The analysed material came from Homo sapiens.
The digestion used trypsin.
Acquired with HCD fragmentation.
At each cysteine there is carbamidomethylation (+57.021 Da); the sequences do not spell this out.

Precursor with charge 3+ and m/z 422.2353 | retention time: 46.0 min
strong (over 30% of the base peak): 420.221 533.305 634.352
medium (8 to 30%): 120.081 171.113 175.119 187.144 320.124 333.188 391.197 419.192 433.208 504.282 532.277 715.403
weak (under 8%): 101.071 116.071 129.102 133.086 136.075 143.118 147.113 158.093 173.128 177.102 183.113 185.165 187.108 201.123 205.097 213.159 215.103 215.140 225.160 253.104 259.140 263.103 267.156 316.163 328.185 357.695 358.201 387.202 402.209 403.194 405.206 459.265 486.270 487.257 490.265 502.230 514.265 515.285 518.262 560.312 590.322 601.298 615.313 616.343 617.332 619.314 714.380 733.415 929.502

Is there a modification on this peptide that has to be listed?
Modifications to report: none.

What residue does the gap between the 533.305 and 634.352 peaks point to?
The two peaks differ by 101.047; this matches threonine (T), residue mass 101.048.

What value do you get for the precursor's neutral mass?
From (m/z − 1.00728) × 3 we get 1263.684 Da.

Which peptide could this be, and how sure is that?
IGFDVVTLSGTR
Conf.: 99%
Could also be: -

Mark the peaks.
{"120.081": "F immonium", "143.118": "a2", "158.093": "y1-NH3", "171.113": "b2", "173.128": "int VT-CO", "175.119": "y1", "177.102": "int GF-CO", "183.113": "int VT-H2O", "187.108": "int DV-CO", "187.144": "int TL-CO", "201.123": "int VT", "205.097": "int GF", "215.103": "int DV", "215.140": "int TL", "259.140": "y2-NH3", "263.103": "int FD", "267.156": "y5^2", "316.163": "y3-NH3", "320.124": "int GFD", "333.188": "y3", "402.209": "y4-H2O", "403.194": "y4-NH3", "419.192": "int GFDV", "420.221": "y4", "433.208": "b4", "504.282": "a5", "514.265": "b5-H2O", "532.277": "b5", "533.305": "y5", "616.343": "y6-H2O", "634.352": "y6", "714.380": "b7-H2O", "733.415": "y7", "929.502": "y9-H2O"}

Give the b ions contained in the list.
b2, b4 and b5.

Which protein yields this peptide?
Cancer-related nucleoside-triphosphatase (NTPCR, Q9BSD7), residues 48 to 59.

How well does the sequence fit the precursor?
Error in ppm: +1.4 (calculated m/z 422.2347).

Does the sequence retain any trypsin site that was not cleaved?
No.